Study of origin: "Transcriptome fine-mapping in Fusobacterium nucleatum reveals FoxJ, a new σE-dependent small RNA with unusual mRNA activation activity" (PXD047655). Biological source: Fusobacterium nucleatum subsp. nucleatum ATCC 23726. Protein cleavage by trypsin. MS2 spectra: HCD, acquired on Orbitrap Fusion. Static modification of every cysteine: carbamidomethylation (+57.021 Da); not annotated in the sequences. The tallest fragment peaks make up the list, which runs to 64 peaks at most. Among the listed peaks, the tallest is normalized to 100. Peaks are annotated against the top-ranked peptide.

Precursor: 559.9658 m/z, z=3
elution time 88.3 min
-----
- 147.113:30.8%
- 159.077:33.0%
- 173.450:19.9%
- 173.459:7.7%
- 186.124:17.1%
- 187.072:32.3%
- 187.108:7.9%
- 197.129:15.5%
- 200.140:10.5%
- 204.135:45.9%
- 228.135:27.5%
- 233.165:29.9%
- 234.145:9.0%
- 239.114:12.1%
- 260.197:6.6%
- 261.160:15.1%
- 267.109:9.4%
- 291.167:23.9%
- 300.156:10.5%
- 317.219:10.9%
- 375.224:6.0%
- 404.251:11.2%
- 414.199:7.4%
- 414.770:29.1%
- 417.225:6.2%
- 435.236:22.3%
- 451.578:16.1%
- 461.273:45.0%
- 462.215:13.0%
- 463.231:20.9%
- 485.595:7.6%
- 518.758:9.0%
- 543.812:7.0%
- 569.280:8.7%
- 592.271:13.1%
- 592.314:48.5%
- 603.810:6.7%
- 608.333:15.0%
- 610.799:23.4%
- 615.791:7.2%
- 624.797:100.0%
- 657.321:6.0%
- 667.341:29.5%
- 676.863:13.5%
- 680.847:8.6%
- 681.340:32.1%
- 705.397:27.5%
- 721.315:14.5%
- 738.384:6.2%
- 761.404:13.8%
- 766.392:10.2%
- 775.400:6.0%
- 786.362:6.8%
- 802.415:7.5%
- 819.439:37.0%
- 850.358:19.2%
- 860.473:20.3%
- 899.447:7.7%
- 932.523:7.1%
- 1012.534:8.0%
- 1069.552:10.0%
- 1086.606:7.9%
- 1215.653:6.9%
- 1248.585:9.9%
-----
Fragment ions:
147.113: y(1)
186.124: y(2)-H2O
187.108: y(2)-NH3
197.129: a(2)
204.135: y(2)
317.219: y(3)
414.770: y(7) 2+
435.236: a(4)
451.578: y(11) 3+
463.231: b(4)
543.812: y(9) 2+
592.271: b(5)
608.333: y(10) 2+
615.791: b(10)-H2O 2+
624.797: b(10) 2+
676.863: y(11) 2+
681.340: b(11) 2+
721.315: b(6)
766.392: b(13) 2+
850.358: b(7)
1086.606: y(9)
1215.653: y(10)
1248.585: b(10)
Candidates, best first:
#1 [-17.0265]-QLTHEEEIREILGK - 99%
PTMs: cyclisation to pyroglutamate on the N-terminus | Precursor mass error: +1.3 ppm | Share of listed intensity explained: 42% | Backbone bonds with an ion: 9 of 13 | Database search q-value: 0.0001 | Neutral mass: 1676.876 Da | Stretches of unproven order: Q1-T3, I8-E10
Likely interfering peptide: DALNIMGLGSK, 2+, precursor 559.80. Ions: b(2) 187.072, y(2) 234.145, y(3) 291.167, b(3) 300.156, y(4) 404.251, b(4) 414.199, y(5) 461.273, y(6) 592.314, y(7) 705.397, y(8) 819.439, y(9) 932.523